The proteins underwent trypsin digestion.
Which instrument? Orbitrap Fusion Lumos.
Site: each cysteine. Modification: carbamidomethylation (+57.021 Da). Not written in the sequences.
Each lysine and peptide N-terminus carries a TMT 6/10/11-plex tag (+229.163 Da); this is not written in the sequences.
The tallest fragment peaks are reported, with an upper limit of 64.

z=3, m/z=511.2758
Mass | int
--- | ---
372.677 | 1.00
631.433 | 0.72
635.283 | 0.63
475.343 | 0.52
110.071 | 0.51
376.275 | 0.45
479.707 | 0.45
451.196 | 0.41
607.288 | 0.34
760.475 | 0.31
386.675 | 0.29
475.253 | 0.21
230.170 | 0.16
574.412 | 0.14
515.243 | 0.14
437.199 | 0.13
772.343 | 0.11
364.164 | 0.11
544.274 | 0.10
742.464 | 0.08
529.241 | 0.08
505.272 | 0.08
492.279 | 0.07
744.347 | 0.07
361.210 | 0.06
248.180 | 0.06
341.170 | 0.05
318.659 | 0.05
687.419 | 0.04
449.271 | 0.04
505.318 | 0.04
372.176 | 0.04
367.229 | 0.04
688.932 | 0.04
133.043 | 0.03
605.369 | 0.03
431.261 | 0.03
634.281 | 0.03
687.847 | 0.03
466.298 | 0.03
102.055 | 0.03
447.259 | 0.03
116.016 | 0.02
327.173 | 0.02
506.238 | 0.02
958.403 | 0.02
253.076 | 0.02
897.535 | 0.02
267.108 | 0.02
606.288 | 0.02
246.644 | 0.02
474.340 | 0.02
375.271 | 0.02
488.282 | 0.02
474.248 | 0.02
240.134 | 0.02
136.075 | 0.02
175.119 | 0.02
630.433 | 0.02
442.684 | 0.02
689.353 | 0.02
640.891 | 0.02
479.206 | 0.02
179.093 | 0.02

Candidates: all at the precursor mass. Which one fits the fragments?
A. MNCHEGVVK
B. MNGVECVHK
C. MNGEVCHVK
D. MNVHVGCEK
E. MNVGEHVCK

Answer: A
Matched b and y fragment ions: 16 for A, 3 for B, 5 for C, 4 for D and 3 for E.

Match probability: 0.99
Fragment ions: y1 at 376.275, y2 at 475.343, y3 at 574.412, y4 at 631.433, y5 at 760.475, y6 at 897.535, y6 2+ at 449.271, b1 at 361.210, b2 at 475.253, b3 at 635.283, b4 at 772.343, b4 2+ at 386.675, b5 2+ at 451.196, b6 at 958.403, b6 2+ at 479.707, b7 2+ at 529.241, y5-H2O at 742.464, b5-NH3 2+ at 442.684, a2 at 447.259, a3 at 607.288, a4 at 744.347, precursor-H2O 3+ at 505.272, int HE at 267.108, immonium E at 102.055, immonium H at 110.071, immonium C(cam) at 133.043, tag ion at 230.170